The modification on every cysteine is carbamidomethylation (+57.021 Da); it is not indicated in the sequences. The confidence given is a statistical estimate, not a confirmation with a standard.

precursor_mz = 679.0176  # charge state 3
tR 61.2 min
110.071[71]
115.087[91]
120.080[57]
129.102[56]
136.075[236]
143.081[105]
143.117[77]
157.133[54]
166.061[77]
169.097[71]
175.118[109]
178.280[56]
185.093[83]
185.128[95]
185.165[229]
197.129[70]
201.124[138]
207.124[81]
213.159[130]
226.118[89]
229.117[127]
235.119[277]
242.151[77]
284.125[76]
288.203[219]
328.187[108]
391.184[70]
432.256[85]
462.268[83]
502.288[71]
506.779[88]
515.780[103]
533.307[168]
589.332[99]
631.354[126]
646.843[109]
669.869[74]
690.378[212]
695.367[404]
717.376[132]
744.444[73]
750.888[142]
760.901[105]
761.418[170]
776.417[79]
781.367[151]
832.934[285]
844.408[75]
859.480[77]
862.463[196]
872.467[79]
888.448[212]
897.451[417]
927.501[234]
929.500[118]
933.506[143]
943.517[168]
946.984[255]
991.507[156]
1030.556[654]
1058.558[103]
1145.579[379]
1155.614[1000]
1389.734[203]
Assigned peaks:
y1	175.118
y4	432.256
y6	631.354
y7	744.444
y10	1058.558
y11	1155.614
y12++	646.843
y13	1389.734
y13++	695.367
y15++	832.934
y16++	897.451
y17++	946.984
b2	143.081
b3	242.151
y14-NH3++	750.888
y16-H2O++	888.448
a2	115.087
internal-LA-CO	157.133
internal-LA	185.128
internal-VE-CO	201.124
internal-PH-CO	207.124
internal-QP	226.118
internal-VE	229.117
internal-PH	235.119
internal-PDA	284.125
imm. H	110.071
imm. F	120.080
Suggested sequence: AAVEFQPHPDAQLAQVASR
Estimated confidence: near certain, 99%
Runners-up: none in contention
Modifications: none | Precursor mass error: +1.3 ppm | Share of listed intensity explained: 48% | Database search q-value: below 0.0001 | Source protein: Uncharacterized protein (TGME49_223760, S8EX17) | Position in protein: 365-383 | Organism: Toxoplasma gondii | Precursor neutral mass: 2034.031 Da

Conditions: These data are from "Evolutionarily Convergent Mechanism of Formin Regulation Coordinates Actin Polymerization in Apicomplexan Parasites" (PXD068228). The origin of the sample is Toxoplasma gondii ME49. Proteins were cut into peptides with trypsin. Run on Orbitrap Eclipse.